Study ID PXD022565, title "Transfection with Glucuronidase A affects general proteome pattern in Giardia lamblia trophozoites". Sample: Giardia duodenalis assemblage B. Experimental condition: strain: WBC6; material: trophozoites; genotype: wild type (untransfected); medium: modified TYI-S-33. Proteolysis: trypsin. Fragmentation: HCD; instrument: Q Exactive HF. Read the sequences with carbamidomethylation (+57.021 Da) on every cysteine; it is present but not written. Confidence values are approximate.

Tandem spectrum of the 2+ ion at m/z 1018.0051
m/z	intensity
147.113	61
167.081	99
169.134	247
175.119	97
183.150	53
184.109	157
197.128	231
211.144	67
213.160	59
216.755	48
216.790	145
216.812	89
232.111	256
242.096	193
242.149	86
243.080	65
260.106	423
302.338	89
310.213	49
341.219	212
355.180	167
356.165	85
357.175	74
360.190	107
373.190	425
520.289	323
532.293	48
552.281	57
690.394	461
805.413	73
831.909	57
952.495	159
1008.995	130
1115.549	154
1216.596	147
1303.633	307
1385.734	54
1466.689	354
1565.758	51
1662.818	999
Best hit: QMLPVYSTYFDGLPFTR (confident)
Modifications: none
Monoisotopic mass: 2033.9921 Da
Matched intensity: 82%
Stretches of unproven order: Q1-M2, G12-L13, P14-T16
Explained peaks: 1662.818 -> y14, 690.394 -> y6, 373.190 -> b3, 260.106 -> b2, 1466.689 -> y12, 520.289 -> y4, 1303.633 -> y11, 232.111 -> a2, 169.134 -> internal PV-CO, 197.128 -> internal PV, 242.096 -> b2-H2O, 355.180 -> b3-H2O, 952.495 -> y8, 1115.549 -> y9, 1216.596 -> y10, 1008.995 -> parent-H2O(2+), 360.190 -> internal PVY, 175.119 -> y1, 356.165 -> b3-NH3, 805.413 -> y7, 211.144 -> internal LP, 243.080 -> b2-NH3, 831.909 -> y14(2+), 552.281 -> b5-NH3, 183.150 -> internal LP-CO, 1565.758 -> y13, 310.213 -> internal LPV